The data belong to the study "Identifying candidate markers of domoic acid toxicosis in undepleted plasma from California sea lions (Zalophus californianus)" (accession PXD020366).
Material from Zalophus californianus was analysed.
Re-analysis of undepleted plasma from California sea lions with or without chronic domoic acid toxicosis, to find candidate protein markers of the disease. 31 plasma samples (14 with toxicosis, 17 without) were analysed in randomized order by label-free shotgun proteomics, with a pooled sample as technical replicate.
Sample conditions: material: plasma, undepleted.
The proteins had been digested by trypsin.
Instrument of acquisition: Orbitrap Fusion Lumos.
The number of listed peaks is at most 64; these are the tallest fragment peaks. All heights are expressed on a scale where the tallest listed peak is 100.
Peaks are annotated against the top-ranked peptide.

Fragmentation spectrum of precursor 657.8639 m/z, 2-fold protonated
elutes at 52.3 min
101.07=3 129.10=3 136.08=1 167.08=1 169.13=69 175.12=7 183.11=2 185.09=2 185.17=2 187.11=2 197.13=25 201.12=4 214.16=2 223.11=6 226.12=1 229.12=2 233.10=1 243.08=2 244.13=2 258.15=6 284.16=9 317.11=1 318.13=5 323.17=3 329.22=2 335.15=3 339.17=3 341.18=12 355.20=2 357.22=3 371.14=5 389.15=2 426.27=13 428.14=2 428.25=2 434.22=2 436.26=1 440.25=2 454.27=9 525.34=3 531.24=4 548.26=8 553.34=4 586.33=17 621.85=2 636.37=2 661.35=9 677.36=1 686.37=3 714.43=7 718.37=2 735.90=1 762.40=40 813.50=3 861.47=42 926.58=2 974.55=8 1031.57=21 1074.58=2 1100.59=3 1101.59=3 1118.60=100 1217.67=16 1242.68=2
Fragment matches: a2 (169.13) | y1 (175.12) | internal VT-H2O (183.11) | internal VS (187.11) | b2 (197.13) | internal VT (201.12) | internal VSG-H2O (226.12) | internal VSG (244.13) | internal SGL (258.15) | b3 (284.16) | y2-NH3 (318.13) | b4-H2O (323.17) | y2 (335.15) | b4 (341.18) | internal VSGL (357.22) | a5 (426.27) | internal VTIN (428.25) | y3 (434.22) | b5-H2O (436.26) | b5 (454.27) | a6 (525.34) | y4-NH3 (531.24) | y4 (548.26) | b6 (553.34) | y5 (661.35) | y6 (762.40) | y7 (861.47) | y8 (974.55) | y9 (1031.57) | y10-H2O (1100.59) | y10-NH3 (1101.59) | y10 (1118.60) | y11 (1217.67)
Peptide call: PVSGLVTINVC(+57.02)R
Confidence: very strong, 99%
Formula: C56H99N17O17S
Theoretical neutral mass: 1313.7126 Da
Share of listed intensity explained: 83%
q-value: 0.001
Protein match: Pregnancy zone protein-like isoform X1 (LOC113922136, A0A6J2D000)
Species: Zalophus californianus